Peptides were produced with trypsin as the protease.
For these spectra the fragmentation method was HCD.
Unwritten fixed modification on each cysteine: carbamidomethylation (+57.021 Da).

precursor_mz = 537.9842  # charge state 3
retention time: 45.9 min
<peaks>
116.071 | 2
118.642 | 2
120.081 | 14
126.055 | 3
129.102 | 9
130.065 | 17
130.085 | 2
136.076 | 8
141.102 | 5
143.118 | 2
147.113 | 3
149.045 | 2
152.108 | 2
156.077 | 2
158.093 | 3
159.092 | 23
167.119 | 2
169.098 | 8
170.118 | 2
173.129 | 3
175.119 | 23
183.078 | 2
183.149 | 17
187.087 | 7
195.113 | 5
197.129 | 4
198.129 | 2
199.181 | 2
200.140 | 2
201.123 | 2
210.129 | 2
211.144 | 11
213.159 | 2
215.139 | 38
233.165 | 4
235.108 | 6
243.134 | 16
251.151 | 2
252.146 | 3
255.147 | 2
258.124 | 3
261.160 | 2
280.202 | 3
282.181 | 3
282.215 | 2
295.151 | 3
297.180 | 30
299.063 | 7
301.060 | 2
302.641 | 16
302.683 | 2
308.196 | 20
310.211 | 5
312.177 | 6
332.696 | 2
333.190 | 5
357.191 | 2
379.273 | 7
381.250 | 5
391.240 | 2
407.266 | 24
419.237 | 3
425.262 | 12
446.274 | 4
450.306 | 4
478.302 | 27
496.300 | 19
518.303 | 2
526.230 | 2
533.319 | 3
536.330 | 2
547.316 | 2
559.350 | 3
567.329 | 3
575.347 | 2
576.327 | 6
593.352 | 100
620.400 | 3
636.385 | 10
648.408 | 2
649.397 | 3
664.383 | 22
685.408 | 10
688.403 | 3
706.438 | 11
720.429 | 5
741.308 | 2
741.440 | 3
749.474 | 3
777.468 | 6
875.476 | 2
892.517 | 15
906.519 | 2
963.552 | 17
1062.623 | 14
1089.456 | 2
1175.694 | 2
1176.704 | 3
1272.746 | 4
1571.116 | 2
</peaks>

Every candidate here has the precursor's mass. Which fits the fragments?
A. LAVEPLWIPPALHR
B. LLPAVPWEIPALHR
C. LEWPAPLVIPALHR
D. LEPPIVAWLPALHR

LEPPIVAWLPALHR, choice D.

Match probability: 99%
Identified fragments: [(175.119, "y1 +R"), (312.177, "y2 +H"), (425.262, "y3 +L"), (496.300, "y4 +A"), (593.352, "y5 +P"), (297.180, "y5²⁺"), (706.438, "y6 +L"), (892.517, "y7 +W"), (963.552, "y8 +A"), (1062.623, "y9 +V"), (1175.694, "y10 +I"), (1272.746, "y11 +P"), (685.408, "y12²⁺ +P"), (243.134, "b2 +LE"), (649.397, "b6"), (720.429, "b7 +A"), (158.093, "y1-NH3"), (295.151, "y2-NH3"), (576.327, "y5-NH3"), (215.139, "a2"), (141.102, "int PA-CO"), (167.119, "int PP-CO"), (169.098, "int PA"), (183.149, "int PI-CO"), (195.113, "int PP"), (211.144, "int PI"), (213.159, "int IV"), (251.151, "int LH"), (258.124, "int AW"), (282.181, "int LPA"), (308.196, "int PPI"), (310.211, "int PIV"), (357.191, "int VAW"), (381.250, "int PIVA"), (407.266, "int PPIV"), (419.237, "int PALH"), (478.302, "int PPIVA"), (567.329, "int PIVAW"), (664.383, "int PPIVAW"), (159.092, "imm(W)"), (1176.704, "y10+i")]